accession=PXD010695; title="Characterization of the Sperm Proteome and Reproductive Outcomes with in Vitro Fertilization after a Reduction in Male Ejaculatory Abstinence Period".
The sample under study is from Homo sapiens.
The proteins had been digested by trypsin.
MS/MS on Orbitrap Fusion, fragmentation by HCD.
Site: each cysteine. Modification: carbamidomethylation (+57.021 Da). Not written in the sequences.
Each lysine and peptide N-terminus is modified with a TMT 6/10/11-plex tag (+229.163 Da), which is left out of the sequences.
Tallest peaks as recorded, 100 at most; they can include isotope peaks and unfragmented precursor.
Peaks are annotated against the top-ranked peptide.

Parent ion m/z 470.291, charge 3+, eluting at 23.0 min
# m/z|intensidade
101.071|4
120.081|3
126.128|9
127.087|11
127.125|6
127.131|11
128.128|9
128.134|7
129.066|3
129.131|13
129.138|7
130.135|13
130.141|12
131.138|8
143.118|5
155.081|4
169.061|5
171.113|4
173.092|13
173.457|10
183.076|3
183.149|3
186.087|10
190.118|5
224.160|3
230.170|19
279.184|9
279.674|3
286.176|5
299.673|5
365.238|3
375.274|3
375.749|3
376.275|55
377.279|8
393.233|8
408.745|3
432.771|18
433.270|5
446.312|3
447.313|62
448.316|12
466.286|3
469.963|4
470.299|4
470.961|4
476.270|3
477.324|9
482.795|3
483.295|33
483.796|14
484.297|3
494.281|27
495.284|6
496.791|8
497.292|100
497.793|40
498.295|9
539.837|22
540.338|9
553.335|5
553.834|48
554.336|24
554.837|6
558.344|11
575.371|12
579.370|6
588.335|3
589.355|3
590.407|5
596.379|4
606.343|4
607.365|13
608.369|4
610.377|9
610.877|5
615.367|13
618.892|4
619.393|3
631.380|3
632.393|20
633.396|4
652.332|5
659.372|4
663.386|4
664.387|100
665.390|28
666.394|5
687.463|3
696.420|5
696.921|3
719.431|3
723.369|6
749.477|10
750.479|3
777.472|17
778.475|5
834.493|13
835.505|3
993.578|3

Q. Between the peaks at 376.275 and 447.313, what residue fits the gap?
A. The peaks are 71.038 apart, matching alanine (A) with residue mass 71.037.

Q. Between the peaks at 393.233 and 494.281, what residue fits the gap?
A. It works out to 101.048, which fits threonine (T) (residue mass 101.048).

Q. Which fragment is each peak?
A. 376.275 y1 +K, 447.313 y2 +A, 224.160 y2^2, 575.371 y3 +Q, 632.393 y4 +G, 393.233 b1 +Y, 494.281 b2 +T, 607.365 b3 +I, 664.387 b4 +G, 777.472 b5 +L, 834.493 b6 +G, 558.344 y3-NH3, 279.674 y3-NH3^2, 615.367 y4-NH3, 476.270 b2-H2O, 589.355 b3-H2O, 365.238 a1, 466.286 a2, 579.370 a3, 749.477 a5, 143.118 internal IG-CO, 171.113 internal IG, 186.087 internal GQ, 101.071 immonium Q, 230.170 tag ion, 126.128 reporter, 127.125 reporter, 127.131 reporter, 128.128 reporter, 128.134 reporter, 129.131 reporter, 129.138 reporter, 130.135 reporter, 130.141 reporter, 131.138 reporter, 377.279 y1+i, 448.316 y2+i, 495.284 b2+i, 608.369 b3+i, 633.396 y4+i, 665.390 b4+i, 666.394 b4+2i, 750.479 a5+i, 778.475 b5+i

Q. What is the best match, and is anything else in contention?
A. YTIGLGQAK
Estimated confidence: 0.99
Likely co-fragmented peptide: M(ox)AFGAPLTK/3 at m/z 470.61, with 477.324 y2, 590.407 y3, 652.332 b4, 687.463 y4, 723.369 b5